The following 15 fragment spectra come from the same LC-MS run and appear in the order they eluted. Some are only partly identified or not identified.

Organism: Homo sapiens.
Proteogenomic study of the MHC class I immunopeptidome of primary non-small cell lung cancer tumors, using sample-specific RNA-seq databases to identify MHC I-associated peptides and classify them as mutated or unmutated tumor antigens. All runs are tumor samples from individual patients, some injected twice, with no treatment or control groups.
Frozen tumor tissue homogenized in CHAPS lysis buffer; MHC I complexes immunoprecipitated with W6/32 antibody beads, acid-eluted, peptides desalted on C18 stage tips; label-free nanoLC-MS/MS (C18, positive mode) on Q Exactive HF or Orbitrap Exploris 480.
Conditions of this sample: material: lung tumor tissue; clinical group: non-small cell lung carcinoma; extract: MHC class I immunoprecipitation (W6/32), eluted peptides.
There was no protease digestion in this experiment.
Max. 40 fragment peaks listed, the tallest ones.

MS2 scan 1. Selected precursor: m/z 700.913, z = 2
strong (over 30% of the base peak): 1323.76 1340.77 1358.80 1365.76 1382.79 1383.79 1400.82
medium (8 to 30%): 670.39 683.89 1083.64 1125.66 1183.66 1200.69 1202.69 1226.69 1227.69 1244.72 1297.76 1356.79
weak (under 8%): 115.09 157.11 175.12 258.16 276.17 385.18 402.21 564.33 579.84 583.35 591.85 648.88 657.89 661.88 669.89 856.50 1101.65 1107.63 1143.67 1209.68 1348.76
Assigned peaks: 1400.82 parent; 1125.66 b11; 648.88 y12-NH3++; 175.12 y1; 1209.68 b12-NH3; 402.21 b4; 258.16 y2-H2O; 385.18 b4-NH3; 157.11 y1-H2O; 276.17 y2
Candidate: SSARVGLARARTR (high)
PTMs: none; Matched intensity: 23%; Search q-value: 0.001; Order not fixed by the main ion series: S1-R4, V5-R11

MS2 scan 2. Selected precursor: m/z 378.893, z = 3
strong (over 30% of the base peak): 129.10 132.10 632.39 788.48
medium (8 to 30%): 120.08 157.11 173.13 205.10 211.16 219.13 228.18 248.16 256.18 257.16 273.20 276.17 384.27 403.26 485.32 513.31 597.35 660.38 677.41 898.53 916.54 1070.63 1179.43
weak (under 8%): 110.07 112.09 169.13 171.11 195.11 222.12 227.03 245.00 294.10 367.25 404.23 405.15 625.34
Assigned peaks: 132.10 y1; 788.48 b6; 632.39 a5; 384.27 b3; 120.08 b2-NH3++; 256.18 b2; 228.18 a2; 898.53 b7-H2O; 513.31 b4; 485.32 a4; 660.38 b5; 916.54 b7; 257.16 b4++; 219.13 y2; 276.17 internal-FK; 248.16 b4-H2O++; 112.09 imm. R-NH3; 367.25 b3-NH3; 404.23 internal-FKQ
Candidate: RVKEFKQSL (very high)
PTMs: none; Matched intensity: 56%; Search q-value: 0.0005; Order not fixed by the main ion series: R1-V2

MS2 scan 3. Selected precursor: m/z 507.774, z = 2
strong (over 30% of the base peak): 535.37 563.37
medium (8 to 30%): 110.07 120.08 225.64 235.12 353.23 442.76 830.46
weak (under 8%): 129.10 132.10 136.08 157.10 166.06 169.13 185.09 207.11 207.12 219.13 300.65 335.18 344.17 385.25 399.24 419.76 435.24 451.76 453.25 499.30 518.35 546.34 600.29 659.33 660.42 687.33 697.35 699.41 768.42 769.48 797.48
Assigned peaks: 830.46 y7; 157.10 a2; 699.41 y6; 687.33 b6; 132.10 y1; 344.17 b6++; 185.09 b2; 659.33 a6
Candidate: SPMNRTPVL (high)
PTMs: none; Matched intensity: 14%; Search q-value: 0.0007; Order not fixed by the main ion series: S1-P2, N4-T6, P7-V8
Likely interfering peptide: RPVPLPHSL (2+), giving 219.13 y2; 353.23 b3; 453.25 y4; 563.37 b5; 660.42 b6; 797.48 b7

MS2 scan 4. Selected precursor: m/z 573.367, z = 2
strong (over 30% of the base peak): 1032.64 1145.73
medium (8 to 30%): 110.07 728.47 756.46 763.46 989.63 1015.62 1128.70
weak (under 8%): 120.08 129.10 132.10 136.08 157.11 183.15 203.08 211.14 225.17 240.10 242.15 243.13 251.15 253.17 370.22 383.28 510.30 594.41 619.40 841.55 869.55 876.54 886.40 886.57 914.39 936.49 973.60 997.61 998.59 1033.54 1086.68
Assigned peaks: -
Candidate: unidentified

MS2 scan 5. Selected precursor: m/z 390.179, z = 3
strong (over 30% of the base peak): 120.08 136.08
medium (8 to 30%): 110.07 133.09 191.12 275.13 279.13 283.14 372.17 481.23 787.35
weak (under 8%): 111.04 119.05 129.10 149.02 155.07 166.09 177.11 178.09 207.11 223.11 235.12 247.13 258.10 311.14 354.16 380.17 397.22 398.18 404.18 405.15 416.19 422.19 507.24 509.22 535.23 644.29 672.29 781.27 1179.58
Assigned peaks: 120.08 imm. F; 136.08 imm. Y; 110.07 imm. H; 279.13 y2; 372.17 internal-SFH; 191.12 a2; 283.14 internal-FY-CO; 275.13 internal-HH; 787.35 y6; 509.22 internal-SFHH; 354.16 internal-SFH-H2O; 398.18 y3-H2O; 416.19 y3; 235.12 internal-HP; 422.19 internal-FHH; 247.13 internal-HH-CO; 535.23 internal-YSFH; 311.14 internal-FY
Candidate: AFYSFHHPY (high)
PTMs: none; Matched intensity: 77%; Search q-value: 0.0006; Order not fixed by the main ion series: A1-Y3, S4-H6, P8-Y9

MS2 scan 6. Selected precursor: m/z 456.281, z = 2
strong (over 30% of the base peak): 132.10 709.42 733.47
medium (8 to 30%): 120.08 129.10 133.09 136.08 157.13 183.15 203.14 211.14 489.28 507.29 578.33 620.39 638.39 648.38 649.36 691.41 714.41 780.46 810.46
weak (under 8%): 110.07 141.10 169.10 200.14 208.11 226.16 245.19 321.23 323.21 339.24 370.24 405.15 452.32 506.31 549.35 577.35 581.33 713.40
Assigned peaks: 132.10 y1; 709.42 b7; 638.39 b6; 780.46 b8; 203.14 y2; 183.15 internal-PI-CO; 211.14 internal-PI; 691.41 b7-H2O; 226.16 b2; 321.23 b3-H2O; 452.32 b4; 339.24 b3; 581.33 internal-PILEGA
Candidate: KPILEGAAL (very high)
PTMs: none; Matched intensity: 45%; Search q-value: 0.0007; Order not fixed by the main ion series: K1-P2, E5-G6

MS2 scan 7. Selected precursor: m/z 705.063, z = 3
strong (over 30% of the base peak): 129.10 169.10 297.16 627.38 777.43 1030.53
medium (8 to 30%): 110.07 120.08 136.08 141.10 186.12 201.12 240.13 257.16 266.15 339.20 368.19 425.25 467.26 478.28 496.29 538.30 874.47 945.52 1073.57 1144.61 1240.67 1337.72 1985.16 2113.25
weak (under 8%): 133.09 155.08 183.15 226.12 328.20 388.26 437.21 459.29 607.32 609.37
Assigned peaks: 777.43 b9; 627.38 y7; 297.16 internal-AQP; 169.10 b2; 945.52 b11; 425.25 internal-PAAGK; 186.12 internal-GK; 538.30 b6; 141.10 a2; 240.13 internal-PAA; 1073.57 b12; 1144.61 b13; 257.16 internal-AGK; 496.29 internal-PAAGKA; 467.26 internal-PGLAQ; 368.19 internal-AQPA; 874.47 b10; 339.20 b4; 388.26 y4; 459.29 y5; 155.08 internal-PG; 328.20 internal-AAGK; 226.12 b3
Candidate: APGLAQPAAPAQASAAIPAAGKAL (very high)
PTMs: none; Matched intensity: 67%; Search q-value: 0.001; Order not fixed by the main ion series: A1-P2, A5-Q6, P7-A9, S14-I17, P18-A19, G21-L24

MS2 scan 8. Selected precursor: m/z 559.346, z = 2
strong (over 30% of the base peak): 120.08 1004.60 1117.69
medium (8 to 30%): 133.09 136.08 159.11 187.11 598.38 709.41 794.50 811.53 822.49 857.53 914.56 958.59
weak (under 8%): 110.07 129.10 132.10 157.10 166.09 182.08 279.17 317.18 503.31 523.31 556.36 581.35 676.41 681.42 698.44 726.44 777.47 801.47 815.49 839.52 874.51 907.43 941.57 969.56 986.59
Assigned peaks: 1117.69 parent; 120.08 imm. F; 159.11 a2; 709.41 b6-NH3; 822.49 b7-NH3; 914.56 y7-NH3; 958.59 a8; 598.38 b5; 187.11 b2; 811.53 a7; 279.17 y2; 726.44 b6; 132.10 y1; 698.44 a6; 815.49 y6-NH3; 969.56 b8-NH3; 986.59 b8; 839.52 b7; 676.41 y5; 581.35 b5-NH3
Candidate: SVVRRQLFL (very high)
PTMs: none; Matched intensity: 60%; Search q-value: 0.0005; Order not fixed by the main ion series: S1-V2, V3-R4

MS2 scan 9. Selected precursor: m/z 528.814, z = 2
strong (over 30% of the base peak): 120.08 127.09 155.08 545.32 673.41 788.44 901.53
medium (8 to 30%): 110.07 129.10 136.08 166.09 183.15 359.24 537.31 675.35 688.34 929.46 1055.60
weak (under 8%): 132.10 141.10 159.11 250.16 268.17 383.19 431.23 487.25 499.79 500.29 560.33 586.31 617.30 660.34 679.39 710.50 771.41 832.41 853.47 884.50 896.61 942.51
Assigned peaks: 120.08 imm. F; 110.07 imm. H; 132.10 y1
Candidate: KSFQIIAHL (low) / KTKLGWPAGV (very low)
Likely interfering peptide: GPLDKWRAL (2+), giving 155.08 b2; 268.17 b3; 359.24 y3; 383.19 b4; 545.32 y4; 673.41 y5; 788.44 y6; 853.47 b7; 901.53 y7

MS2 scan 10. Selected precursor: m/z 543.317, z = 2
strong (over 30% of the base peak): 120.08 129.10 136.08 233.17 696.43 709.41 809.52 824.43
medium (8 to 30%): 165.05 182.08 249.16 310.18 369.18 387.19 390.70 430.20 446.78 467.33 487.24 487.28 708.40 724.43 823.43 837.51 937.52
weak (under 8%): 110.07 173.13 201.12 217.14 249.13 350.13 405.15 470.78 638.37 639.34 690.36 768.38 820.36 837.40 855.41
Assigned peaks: 809.52 a7; 696.43 a6; 837.51 b7; 724.43 b6; 249.13 y2
Candidate: RPWKGVLMV (high)
PTMs: none; Matched intensity: 17%; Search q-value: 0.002; Order not fixed by the main ion series: R1-V6, M8-V9

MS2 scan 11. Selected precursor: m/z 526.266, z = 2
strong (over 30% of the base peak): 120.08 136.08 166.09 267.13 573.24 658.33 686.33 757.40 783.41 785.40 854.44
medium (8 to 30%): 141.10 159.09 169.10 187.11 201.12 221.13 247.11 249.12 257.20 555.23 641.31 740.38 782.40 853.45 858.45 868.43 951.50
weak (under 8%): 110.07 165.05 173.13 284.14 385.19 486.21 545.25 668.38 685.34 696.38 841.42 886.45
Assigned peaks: 757.40 a7; 686.33 b6; 658.33 a6; 120.08 imm. F; 166.09 y1; 785.40 b7; 267.13 y2; 573.24 b5; 858.45 a8; 868.43 b8-H2O; 249.12 y2-H2O; 555.23 b5-H2O; 201.12 internal-SL; 173.13 internal-SL-CO; 886.45 b8; 545.25 a5; 486.21 b4
Candidate: RPCESLVTF (very high)
PTMs: none; Matched intensity: 65%; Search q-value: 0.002; Order not fixed by the main ion series: R1-E4

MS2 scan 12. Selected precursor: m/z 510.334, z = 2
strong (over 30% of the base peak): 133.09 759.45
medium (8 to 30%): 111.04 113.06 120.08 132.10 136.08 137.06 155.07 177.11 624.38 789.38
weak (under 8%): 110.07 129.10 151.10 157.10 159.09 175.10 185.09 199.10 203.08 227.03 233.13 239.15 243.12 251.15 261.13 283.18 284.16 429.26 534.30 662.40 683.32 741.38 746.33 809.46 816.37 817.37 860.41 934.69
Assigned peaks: 132.10 y1; 534.30 b5; 110.07 imm. H; 662.40 b6; 157.10 a2; 185.09 b2; 284.16 b3
Candidate: SPVHLKILL (high)
PTMs: none; Matched intensity: 12%; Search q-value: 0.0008; Order not fixed by the main ion series: S1-P2, H4-L5

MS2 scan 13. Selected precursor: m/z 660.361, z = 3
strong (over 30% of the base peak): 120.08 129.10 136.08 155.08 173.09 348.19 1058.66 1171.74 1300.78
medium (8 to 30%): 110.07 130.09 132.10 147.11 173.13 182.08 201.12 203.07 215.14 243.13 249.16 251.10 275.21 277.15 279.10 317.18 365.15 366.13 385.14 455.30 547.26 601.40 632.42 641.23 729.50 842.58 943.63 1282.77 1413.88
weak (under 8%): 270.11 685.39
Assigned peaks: 136.08 imm. Y; 129.10 y1-H2O; 1300.78 y11; 1171.74 y10; 1058.66 y9; 173.09 a2; 1282.77 y11-H2O; 243.13 internal-LE; 215.14 internal-TI; 366.13 internal-SDY; 729.50 y6; 385.14 b4-H2O; 249.16 internal-YL-CO; 251.10 internal-DY-CO; 943.63 y8; 147.11 y1; 275.21 y2; 130.09 y1-NH3; 203.07 internal-SD; 455.30 internal-KNLV; 601.40 y5; 842.58 y7; 277.15 internal-YL; 279.10 internal-DY; 270.11 b3-H2O
Candidate: EASDYLELDTIKNLVKK (very high)
PTMs: none; Matched intensity: 69%; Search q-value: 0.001; Order not fixed by the main ion series: E1-L6, N13-V15

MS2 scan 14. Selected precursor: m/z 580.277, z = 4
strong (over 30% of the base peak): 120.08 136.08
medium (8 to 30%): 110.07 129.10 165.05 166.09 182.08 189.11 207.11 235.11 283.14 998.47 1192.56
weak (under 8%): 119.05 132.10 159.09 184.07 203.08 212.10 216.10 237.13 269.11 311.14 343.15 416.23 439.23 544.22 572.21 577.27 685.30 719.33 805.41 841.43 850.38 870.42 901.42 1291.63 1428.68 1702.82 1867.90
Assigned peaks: 136.08 imm. Y; 120.08 imm. F; 998.47 y8; 110.07 imm. H; 207.11 a2; 1192.56 y10; 166.09 y1; 235.11 b2; 1428.68 y12; 1867.90 y16; 212.10 internal-PN; 1291.63 y11; 577.27 internal-PNLDH; 237.13 internal-HV; 901.42 y7
Candidate: YACLPNLDHVGHPTERCFVF (high)
PTMs: none; Matched intensity: 64%; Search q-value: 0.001; Order not fixed by the main ion series: Y1-A2, C3-L4, P5-D8, G11-H12, T14-V19

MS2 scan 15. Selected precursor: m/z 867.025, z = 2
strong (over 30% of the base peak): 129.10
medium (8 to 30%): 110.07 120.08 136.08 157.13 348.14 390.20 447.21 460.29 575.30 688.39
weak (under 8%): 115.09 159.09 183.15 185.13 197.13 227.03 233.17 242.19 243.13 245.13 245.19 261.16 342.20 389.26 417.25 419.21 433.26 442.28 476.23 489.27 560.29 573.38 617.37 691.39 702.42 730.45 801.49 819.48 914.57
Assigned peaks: 120.08 imm. F; 447.21 internal-PFCV; 348.14 internal-PFC; 460.29 b4; 390.20 internal-FLE; 157.13 a2; 342.20 internal-LEV; 489.27 internal-FLEV; 560.29 internal-PFCVI; 819.48 y7; 801.49 b7; 914.57 b8; 691.39 y6; 185.13 b2; 476.23 internal-KPFC; 245.19 y2; 442.28 b4-H2O; 389.26 internal-IKF; 573.38 b5; 702.42 b6
Candidate: AIKFLEVIKPFCVIL (very high)
PTMs: none; Matched intensity: 42%; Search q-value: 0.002; Order not fixed by the main ion series: A1-I2, K3-F4, P10-V13